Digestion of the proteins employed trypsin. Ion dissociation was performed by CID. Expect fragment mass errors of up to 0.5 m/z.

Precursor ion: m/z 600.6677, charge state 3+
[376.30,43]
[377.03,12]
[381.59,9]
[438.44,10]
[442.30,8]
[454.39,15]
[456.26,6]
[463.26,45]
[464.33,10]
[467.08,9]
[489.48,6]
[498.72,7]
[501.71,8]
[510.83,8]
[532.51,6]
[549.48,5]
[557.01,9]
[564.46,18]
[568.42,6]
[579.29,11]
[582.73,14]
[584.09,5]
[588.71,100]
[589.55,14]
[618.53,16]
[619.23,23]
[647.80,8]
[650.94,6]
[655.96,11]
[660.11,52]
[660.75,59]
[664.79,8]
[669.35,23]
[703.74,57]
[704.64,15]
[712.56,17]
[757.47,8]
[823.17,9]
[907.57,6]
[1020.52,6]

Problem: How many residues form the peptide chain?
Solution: A total of 12 residues.

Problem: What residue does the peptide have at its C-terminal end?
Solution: Lysine [K].

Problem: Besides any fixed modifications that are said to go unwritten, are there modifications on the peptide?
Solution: Yes, the peptide is modified: a TMT 6/10/11-plex tag on the N-terminus and a TMT 6/10/11-plex tag on K12.

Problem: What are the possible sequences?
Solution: (tmt)-FSSLWGLDTTSK(tmt)
Est. probability: 99%

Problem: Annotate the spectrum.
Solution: 376.30 = y1 +K(tmt); 463.26 = y2 +S; 564.46 = y3 +T; 712.56 = y11^2+; 907.57 = b6; 454.39 = b6^2+; 1020.52 = b7 +L; 510.83 = b7^2+; 568.42 = b8^2+ +D; 619.23 = b9^2+ +T; 438.44 = y6-H2O^2+; 660.11 = y10-H2O^2+ or b10-H2O^2+; 669.35 = b10^2+ or y10^2+